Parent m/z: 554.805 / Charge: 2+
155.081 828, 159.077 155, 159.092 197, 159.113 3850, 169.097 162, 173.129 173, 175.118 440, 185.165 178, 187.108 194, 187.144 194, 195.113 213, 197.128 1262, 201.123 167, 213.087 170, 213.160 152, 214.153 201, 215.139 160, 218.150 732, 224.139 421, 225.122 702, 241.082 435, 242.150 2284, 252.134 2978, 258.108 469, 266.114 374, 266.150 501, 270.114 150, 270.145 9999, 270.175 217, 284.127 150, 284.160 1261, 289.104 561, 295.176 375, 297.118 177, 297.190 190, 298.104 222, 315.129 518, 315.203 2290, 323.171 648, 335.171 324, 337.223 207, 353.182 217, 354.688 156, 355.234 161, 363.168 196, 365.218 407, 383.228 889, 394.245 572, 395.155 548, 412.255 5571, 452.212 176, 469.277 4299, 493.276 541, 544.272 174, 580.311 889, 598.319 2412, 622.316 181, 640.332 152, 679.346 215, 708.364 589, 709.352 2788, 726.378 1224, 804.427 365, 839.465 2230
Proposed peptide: (fo)-IQLQEGPPAK
Conf.: 85%
Competing matches: none in contention
Mods: formylation on the N-terminus
Elemental formula: C49H81N13O16
Theoretical neutral mass: 1107.5924 Da
Protein: Oxysterol-binding protein-related protein 6 (Osbpl6, Q8BXR9)
Location: 326-335
Organism: Mus musculus
Residues whose order the peaks leave open: I1-Q2, A9-K10
Annotation: 270.145 [b2] | 412.255 [y4] | 469.277 [y5] | 252.134 [b2-18] | 709.352 [y7-17] | 598.319 [y6] | 315.203 [y3] | 242.150 [a2] | 839.465 [y8] | 726.378 [y7] | 580.311 [y6-18] | 383.228 [b3] | 155.081 [internal GP] | 218.150 [y2] | 323.171 [internal GPPA] | 708.364 [y7-18] | 394.245 [y4-18] | 493.276 [b4-18] | 315.129 [internal QEG] | 266.150 [internal PPA] | 258.108 [internal QE] | 365.218 [b3-18] | 679.346 [b6-18] | 195.113 [internal PP] | 297.190 [y3-18] | 622.316 [b5-18] | 297.118 [internal QEG-18] | 201.123 [y2-17] | 169.097 [internal PA] | 355.234 [a3] | 354.688 [y7-18^2+] | 640.332 [b5]

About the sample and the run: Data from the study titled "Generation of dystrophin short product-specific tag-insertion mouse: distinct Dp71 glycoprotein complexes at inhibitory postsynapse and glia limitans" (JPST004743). organism=Mus musculus. The proteins had been digested by trypsin. Fragmentation was carried out by HCD, with Q Exactive as the instrument.